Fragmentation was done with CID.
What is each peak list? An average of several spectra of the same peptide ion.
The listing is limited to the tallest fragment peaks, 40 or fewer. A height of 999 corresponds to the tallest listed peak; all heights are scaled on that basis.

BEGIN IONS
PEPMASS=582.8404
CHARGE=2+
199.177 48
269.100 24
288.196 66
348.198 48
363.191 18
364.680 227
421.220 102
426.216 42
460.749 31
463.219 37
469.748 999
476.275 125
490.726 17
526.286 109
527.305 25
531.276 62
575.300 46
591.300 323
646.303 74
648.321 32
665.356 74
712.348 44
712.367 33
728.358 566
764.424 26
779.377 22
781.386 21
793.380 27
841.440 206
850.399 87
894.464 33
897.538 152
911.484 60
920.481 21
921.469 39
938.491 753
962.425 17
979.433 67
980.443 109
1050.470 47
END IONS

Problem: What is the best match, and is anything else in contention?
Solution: LIPIHDLTSR
Match probability: 0.99

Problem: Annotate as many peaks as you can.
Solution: 199.18 -> a2 | 348.20 -> internal-PIH | 363.19 -> y3 | 364.68 -> y6(2+) | 421.22 -> y7(2+) | 460.75 -> y8-H2O(2+) | 463.22 -> internal-PIHD | 469.75 -> y8(2+) | 476.28 -> y4 | 526.29 -> y9(2+) | 591.30 -> y5 | 728.36 -> y6 | 841.44 -> y7 | 920.48 -> y8-H2O | 921.47 -> y8-NH3 | 938.49 -> y8

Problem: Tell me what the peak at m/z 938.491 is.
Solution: Ion: y8. m/z: 938.491. Corresponds to the last 8 residues (PIHDLTSR), charge 1+.